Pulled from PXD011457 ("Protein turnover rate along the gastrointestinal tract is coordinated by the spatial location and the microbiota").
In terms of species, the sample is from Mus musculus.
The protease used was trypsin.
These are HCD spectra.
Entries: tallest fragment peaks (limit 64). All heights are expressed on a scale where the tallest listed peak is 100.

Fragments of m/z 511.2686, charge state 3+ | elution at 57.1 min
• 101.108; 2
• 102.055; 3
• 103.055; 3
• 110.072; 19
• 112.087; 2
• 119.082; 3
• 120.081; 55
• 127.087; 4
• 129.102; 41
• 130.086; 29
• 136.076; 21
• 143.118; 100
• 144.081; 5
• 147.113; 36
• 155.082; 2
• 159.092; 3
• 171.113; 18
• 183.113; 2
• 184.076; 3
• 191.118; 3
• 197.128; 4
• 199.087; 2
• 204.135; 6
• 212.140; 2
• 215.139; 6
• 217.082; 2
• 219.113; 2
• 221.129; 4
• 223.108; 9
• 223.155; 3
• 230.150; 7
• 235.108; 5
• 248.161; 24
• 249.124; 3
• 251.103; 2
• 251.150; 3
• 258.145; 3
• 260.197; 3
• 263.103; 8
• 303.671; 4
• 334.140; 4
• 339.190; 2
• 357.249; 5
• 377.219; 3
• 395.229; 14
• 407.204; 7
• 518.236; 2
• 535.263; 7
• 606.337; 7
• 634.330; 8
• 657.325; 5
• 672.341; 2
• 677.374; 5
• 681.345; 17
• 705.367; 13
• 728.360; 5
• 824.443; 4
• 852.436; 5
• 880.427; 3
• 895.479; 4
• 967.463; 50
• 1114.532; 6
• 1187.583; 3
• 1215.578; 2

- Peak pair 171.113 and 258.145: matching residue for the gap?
  Observed difference: 87.032. Matching residue: serine (S). Residue mass: 87.032.

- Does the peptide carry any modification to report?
  Negative.

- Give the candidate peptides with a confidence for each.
  * AVSYRQVAFDFTK (confidence 99%)

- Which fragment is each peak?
  m/z 147.11: y1
m/z 248.16: y2
m/z 395.23: y3
m/z 657.33: y5
m/z 728.36: y6
m/z 681.35: y11^2+
m/z 171.11: b2
m/z 258.15: b3
m/z 705.37: b6
m/z 129.10: y1-18
m/z 130.09: y1-17
m/z 377.22: y3-18
m/z 672.34: y11-18^2+
m/z 143.12: a2
m/z 230.15: a3
m/z 677.37: a6
m/z 191.12: int. AF-28
m/z 219.11: int. AF
m/z 221.13: int. FT-28
m/z 223.11: int. SY-28
m/z 235.11: int. FD-28
m/z 249.12: int. FT
m/z 251.10: int. SY
m/z 263.10: int. FD
m/z 334.14: int. AFD
m/z 407.20: int. SYR
m/z 535.26: int. SYRQ
m/z 101.11: imm. K
m/z 112.09: imm. R-17
m/z 120.08: imm. F
m/z 136.08: imm. Y